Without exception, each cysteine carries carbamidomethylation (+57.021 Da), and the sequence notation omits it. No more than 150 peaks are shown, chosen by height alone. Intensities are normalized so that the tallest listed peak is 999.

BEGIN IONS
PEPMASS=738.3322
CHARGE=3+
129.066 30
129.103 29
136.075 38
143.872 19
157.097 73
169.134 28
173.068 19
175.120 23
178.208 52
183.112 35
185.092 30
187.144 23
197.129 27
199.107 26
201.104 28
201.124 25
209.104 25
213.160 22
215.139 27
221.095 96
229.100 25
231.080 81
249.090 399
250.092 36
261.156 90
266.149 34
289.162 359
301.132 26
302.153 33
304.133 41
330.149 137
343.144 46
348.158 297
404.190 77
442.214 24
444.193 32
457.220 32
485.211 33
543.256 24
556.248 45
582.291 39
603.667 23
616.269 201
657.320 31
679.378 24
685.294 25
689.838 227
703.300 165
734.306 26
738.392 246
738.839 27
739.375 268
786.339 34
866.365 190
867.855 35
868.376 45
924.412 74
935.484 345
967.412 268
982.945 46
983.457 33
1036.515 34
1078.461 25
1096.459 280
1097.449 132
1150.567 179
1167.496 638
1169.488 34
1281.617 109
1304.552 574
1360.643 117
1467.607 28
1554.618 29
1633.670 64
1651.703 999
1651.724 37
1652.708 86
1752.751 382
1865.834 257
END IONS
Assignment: M[Oxidation]TVLTPSYHAETYSPDDNR
Match probability: 99%
Modifications: oxidation on M1
Formula: C94H141N25O35S
Monoisotopic mass: 2211.9743 Da
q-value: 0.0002
Order not fixed by the main ion series: M1-T2, P6-S7, P15-D16
What each peak is: imm. Y (136.075), y1 (175.120), TV-H2O internal (183.112), b2-CH4SO (185.092), LT-CO internal (187.144), LT-H2O internal (197.129), TP internal (199.107), TV internal (201.124), HA internal (209.104), VL internal (213.160), LT internal (215.139), a2 (221.095), b2-H2O (231.080), b2 (249.090), b2 isotope (250.092), y2 (289.162), YH internal (301.132), b3-H2O (330.149), y6-H2O²⁺ (343.144), b3 (348.158), y3 (404.190), PSYH internal (485.211), PSYHA internal (556.248), y5 (616.269), y6-H2O (685.294), y6 (703.300), y12²⁺ (734.306), y7 (866.365), y16-H2O²⁺ (924.412), y8 (967.412), y17²⁺ (982.945), y9 (1096.459), y10 (1167.496), y11 (1304.552), y12 (1467.607), y14 (1651.703), y14 isotope (1652.708), y15 (1752.751), y16 (1865.834)

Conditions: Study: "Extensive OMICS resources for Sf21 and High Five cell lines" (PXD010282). The study covers Spodoptera frugiperda and Trichoplusia ni. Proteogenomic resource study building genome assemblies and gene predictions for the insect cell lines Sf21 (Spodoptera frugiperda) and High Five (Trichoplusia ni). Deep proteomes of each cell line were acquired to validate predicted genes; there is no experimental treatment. The sample: strain: High Five; material: cells; extract: tryptic peptides, high pH reversed-phase prefractionated; method: MaxQuant Andromeda peak list, HCD FTMS. For digestion, trypsin was used. Processing: isotope clusters collapsed and converted to charge 1; other peaks left as measured.